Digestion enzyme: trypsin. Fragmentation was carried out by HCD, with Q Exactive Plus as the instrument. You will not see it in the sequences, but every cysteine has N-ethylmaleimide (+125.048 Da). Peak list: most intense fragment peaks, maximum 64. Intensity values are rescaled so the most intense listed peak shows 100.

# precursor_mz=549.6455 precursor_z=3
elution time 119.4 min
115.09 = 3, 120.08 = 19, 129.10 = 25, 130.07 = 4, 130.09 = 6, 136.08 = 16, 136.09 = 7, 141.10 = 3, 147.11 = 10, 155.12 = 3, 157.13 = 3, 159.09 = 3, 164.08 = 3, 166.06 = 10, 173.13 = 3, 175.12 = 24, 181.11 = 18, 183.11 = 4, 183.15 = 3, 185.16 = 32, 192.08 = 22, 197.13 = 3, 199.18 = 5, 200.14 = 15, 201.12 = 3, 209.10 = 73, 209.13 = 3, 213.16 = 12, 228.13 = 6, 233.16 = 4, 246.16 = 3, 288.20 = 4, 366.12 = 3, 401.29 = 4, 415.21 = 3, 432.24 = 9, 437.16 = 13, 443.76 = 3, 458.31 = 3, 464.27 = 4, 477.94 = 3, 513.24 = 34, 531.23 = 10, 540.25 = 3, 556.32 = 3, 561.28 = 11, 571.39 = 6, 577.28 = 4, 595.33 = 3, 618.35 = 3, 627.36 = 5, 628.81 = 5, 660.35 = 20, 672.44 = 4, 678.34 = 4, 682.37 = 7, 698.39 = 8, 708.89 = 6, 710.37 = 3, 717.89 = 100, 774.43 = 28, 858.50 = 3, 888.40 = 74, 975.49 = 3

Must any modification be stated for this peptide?
No, none.

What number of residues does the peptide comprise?
Residues: 15.

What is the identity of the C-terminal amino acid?
R (arginine).

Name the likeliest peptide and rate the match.
VLAGRYEGETGLIIR
Probability: 99%

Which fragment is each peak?
ion	m/z
y13^2+	717.89
a2	185.16
y14^2+	774.43
y1	175.12
imm. Y	136.08
b2	213.16
y12^2+	682.37
y5	571.39
y13-H2O^2+	708.89
y6	672.44
y2	288.20
y3	401.29
y8	858.50
b9	975.49

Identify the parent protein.
Transcription elongation factor SPT5 (Spt5, Q9V460), residues 521 to 535.